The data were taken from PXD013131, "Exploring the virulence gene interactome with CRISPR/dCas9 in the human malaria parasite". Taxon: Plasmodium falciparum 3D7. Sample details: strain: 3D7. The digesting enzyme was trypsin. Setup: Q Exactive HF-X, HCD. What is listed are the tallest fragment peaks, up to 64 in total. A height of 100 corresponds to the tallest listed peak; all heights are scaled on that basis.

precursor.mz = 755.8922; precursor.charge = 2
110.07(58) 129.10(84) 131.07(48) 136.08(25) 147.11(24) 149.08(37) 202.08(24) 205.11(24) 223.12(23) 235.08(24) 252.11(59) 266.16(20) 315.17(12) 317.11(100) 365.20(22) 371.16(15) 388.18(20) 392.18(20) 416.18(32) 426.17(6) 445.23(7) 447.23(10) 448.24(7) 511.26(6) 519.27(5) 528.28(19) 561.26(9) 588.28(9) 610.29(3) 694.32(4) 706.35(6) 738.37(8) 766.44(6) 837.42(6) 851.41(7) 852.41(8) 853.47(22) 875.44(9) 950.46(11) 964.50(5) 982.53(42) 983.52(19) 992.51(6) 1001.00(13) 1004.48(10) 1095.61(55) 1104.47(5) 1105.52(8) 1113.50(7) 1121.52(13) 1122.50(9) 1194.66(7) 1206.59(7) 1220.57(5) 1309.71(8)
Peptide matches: {"SNDVIESTNYLKK": 0.99}
Modifications: none
Molecular formula: C65H107N17O24
Source protein: DnaJ protein, putative (PF3D7_0919100, Q8I2W2)
Position in protein: 248-260
Order not fixed by the main ion series: S1-N2, T8-K12
What each peak is: 129.10 is y1-18, 136.08 is imm. Y, 147.11 is y1, 202.08 is b2, 317.11 is b3, 388.18 is a4, 416.18 is b4, 511.26 is b5-18, 766.44 is y6, 853.47 is y7, 964.50 is y8-18, 982.53 is y8, 1095.61 is y9, 1194.66 is y10, 1309.71 is y11